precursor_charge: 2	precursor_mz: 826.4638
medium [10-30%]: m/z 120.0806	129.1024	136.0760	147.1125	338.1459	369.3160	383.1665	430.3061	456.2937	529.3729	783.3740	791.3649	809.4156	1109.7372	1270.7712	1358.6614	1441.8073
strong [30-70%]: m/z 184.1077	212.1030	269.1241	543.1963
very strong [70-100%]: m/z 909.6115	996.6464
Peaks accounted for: [(147.1125, "y1 +K"), (430.3061, "y4 +GLL"), (529.3729, "y5 +V"), (909.6115, "y9"), (996.6464, "y10 +S"), (1109.7372, "y11 +L"), (212.1030, "b2 +(+26)-NA"), (269.1241, "b3 +G"), (383.1665, "b4 +N"), (543.1963, "b5 +C(cam)"), (129.1024, "y1-H2O"), (184.1077, "a2")]
Top hit: (+26)-NAGNC(cam)LSPAVIVGLLK, probability 0.90
Calculated mass: 1650.9127 Da | Intensity explained: 71% | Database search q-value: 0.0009 | Protein's organism: Homo sapiens | Neutral mass: 1650.913 Da

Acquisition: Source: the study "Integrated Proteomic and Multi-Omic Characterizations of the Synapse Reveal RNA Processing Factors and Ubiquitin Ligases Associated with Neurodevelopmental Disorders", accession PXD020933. The study covers Homo sapiens and Mus musculus. Conditions of this sample: strain: hiPSC-derived induced neurons; material: induced neurons; time: 3 weeks; extract: postsynaptic density fraction. Cleaved with trypsin. Instrument: Q Exactive; fragmentation: HCD.